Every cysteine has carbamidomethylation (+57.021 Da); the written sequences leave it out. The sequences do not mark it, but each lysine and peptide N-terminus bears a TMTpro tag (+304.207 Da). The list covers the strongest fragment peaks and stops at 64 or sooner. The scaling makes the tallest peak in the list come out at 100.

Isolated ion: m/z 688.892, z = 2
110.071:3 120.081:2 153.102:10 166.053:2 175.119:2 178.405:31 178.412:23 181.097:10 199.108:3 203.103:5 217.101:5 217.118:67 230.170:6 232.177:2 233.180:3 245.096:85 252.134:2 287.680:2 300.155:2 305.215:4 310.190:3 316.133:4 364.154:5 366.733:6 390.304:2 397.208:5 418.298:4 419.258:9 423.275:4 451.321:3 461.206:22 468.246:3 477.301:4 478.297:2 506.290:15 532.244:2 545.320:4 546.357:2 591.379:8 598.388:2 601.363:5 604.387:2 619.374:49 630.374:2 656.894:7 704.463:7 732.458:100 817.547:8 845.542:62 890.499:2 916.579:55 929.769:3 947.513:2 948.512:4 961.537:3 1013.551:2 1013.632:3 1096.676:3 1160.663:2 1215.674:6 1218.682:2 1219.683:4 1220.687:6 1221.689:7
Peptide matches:
* NSLLIAPM[+15.9949]PT, firm, 99%
Formula: C55[13C]7H106N12[15N]2O18S
Theoretical neutral mass: 1375.7706 Da
Share of listed intensity explained: 75%
Bond coverage: 8 of 9
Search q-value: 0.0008
From protein: Ribonucleoside-diphosphate reductase large subunit (RRM1, P23921)
Position in protein: 595-604
Organism: Homo sapiens
Measured neutral mass: 1375.769 Da
Residues whose order the peaks leave open: P9-T10
Fragment assignments:
110.071 3 unknown
120.081 2 unknown
153.102 10 unknown
166.053 2 unknown
175.119 2 unknown
178.405 31 unknown
178.412 23 unknown
181.097 10 unknown
199.108 3 y2-H2O
203.103 5 unknown
217.101 5 int(PM[+15.9949]-CO)
217.118 67 y2
230.170 6 unknown
232.177 2 unknown
233.180 3 unknown
245.096 85 int(PM[+15.9949])
252.134 2 unknown
287.680 2 unknown
300.155 2 y3-CH4SO
305.215 4 intact tag
310.190 3 unknown
316.133 4 int(APM[+15.9949])
364.154 5 y3
366.733 6 unknown
390.304 2 unknown
397.208 5 y4-CH4SO
418.298 4 unknown
419.258 9 b1
423.275 4 unknown
451.321 3 unknown
461.206 22 y4
468.246 3 y5-CH4SO
477.301 4 unknown
478.297 2 a2
506.290 15 b2
532.244 2 y5
545.320 4 unknown
546.357 2 unknown
591.379 8 a3
598.388 2 unknown
601.363 5 b3-H2O
604.387 2 unknown
619.374 49 b3
630.374 2 unknown
656.894 7 p-CH4SO++
704.463 7 a4
732.458 100 b4
817.547 8 a5
845.542 62 b5
890.499 2 unknown
916.579 55 b6
929.769 3 unknown
947.513 2 unknown
948.512 4 unknown
961.537 3 unknown
1013.551 2 unknown
1013.632 3 b7
1096.676 3 b8-CH4SO
1160.663 2 b8
1215.674 6 unknown
1218.682 2 unknown
1219.683 4 unknown
1220.687 6 unknown
1221.689 7 unknown

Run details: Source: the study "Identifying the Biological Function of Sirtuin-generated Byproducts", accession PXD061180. The sample material stems from Homo sapiens. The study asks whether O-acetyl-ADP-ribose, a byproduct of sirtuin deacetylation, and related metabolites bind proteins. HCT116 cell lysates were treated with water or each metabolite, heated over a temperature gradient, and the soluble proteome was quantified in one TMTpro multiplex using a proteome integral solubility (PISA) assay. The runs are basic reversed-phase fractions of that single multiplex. The sample: strain: HCT116; material: cell lysate; extract: soluble fraction after 48-58 °C heat gradient; multiplexed treatments: water control, O-acetyl-ADP-ribose, ADP-ribose, nicotinamide, NAD, AMP (1 mM each). The protease used was trypsin. The instrument in this experiment was Orbitrap Fusion Lumos; ions were fragmented by HCD.